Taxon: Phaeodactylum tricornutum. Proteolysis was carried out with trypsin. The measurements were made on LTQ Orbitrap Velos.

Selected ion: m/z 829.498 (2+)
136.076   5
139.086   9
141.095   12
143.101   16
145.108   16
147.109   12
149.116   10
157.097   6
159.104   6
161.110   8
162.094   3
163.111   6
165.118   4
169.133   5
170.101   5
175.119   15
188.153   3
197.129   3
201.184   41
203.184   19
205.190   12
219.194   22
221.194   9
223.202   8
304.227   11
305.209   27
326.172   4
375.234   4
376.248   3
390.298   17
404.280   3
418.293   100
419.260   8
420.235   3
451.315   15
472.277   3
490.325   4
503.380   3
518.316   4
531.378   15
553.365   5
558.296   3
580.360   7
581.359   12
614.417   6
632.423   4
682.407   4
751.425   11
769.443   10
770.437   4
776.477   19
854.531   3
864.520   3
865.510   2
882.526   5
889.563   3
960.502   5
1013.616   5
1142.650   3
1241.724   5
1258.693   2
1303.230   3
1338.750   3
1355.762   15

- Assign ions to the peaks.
  451.315 y1 +K(itraq8) | 580.360 y2 +E | 776.477 y4 +PV | 889.563 y5 +L | 418.293 b1 +(itraq8)-L | 581.359 b2 +Y | 682.407 b3 +T | 769.443 b4 +S | 882.526 b5 +L | 751.425 b4-H2O | 864.520 b5-H2O | 390.298 a1 | 553.365 a2 | 854.531 a5 | 326.172 internal PVE | 136.076 imm. Y

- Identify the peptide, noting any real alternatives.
  (itraq8)-LYTSLPVEK(itraq8) (0.99)

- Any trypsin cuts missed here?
  Missed sites: 0.